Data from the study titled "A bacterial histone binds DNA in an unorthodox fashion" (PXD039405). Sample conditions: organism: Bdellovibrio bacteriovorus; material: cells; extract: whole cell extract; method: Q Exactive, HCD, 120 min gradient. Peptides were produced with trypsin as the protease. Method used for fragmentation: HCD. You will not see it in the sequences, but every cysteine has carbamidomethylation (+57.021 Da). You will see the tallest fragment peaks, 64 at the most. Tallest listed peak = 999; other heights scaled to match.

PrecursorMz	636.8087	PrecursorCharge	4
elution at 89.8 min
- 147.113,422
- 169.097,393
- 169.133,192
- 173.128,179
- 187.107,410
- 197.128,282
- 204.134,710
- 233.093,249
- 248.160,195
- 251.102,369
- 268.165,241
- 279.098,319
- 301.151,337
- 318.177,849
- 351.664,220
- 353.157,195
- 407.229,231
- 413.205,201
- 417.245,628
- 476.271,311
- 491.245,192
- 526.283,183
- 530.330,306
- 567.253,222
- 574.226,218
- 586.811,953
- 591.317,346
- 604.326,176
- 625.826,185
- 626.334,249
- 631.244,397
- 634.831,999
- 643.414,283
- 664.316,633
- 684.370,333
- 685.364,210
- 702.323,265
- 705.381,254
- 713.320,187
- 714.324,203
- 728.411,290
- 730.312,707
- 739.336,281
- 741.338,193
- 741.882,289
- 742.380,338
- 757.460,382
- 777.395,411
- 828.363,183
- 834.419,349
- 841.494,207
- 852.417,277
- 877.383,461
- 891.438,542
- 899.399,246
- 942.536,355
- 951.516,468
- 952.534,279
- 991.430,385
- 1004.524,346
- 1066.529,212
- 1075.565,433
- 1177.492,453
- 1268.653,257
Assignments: y1+ (147.11); y2-NH3+ (187.11); y2+ (204.13); a2+ (251.10); b2+ (279.10); y3-NH3+ (301.15); y3+ (318.18); internal-SAHG (353.16); y4+ (417.25); y9++ (476.27); y5+ (530.33); b5+ (574.23); y11++ (591.32); y12-H2O++ (625.83); y12-H2O++ M+1 (626.33); b6+ (631.24); y12++ (634.83); y6+ (643.41); y13++ (684.37); a7+ (702.32); b7+ (730.31); y14++ (741.88); y14++ M+1 (742.38); y7+ (757.46); y15++ (777.40); y16++ (834.42); b8+ (877.38); b9+ (991.43); b11+ (1177.49); y12+ (1268.65)
Interpretation: YDSAHGVFNADVSTEGHNLIVNGK - secure
Mods: none
Error: +0.6 ppm
Explained intensity: 55%
Protein match: Glyceraldehyde-3-phosphate dehydrogenase (B9G79_13380, A0A1Z3NAJ6)
Neutral mass: 2543.206 Da